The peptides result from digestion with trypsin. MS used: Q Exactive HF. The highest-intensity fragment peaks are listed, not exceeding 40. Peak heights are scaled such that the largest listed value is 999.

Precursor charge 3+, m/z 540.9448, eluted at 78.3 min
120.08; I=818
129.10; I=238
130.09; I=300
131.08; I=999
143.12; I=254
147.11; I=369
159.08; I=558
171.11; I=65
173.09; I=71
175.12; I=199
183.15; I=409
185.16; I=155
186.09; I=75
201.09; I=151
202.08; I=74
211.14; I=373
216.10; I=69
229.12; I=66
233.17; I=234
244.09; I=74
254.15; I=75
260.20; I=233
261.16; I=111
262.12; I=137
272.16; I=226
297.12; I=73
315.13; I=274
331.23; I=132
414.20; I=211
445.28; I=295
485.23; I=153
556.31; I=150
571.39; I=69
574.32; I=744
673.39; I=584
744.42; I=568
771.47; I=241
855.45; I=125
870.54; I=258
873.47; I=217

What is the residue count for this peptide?
Length: 16 residues.

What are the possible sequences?
- SALFNSGAEAVENAIK 99%

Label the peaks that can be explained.
120.08 = imm(F), 129.10 = y1-H2O, 130.09 = y1-NH3, 131.08 = a2, 143.12 = AV-CO internal, 147.11 = y1, 159.08 = b2, 171.11 = AV internal, 173.09 = AE-CO internal, 186.09 = NA internal, 201.09 = AE internal, 202.08 = NS internal, 216.10 = SGA internal, 229.12 = VE internal, 233.17 = LF-CO internal, 244.09 = EN internal, 254.15 = b3-H2O, 260.20 = y2, 261.16 = LF internal, 262.12 = FN internal, 272.16 = b3, 297.12 = ENA-H2O internal, 315.13 = ENA internal, 331.23 = y3, 414.20 = AVEN internal, 445.28 = y4, 556.31 = y5-H2O, 574.32 = y5, 673.39 = y6, 744.42 = y7, 855.45 = y8-H2O, 873.47 = y8

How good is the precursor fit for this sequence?
theoretical_mz=540.9458; error=-1.8 ppm.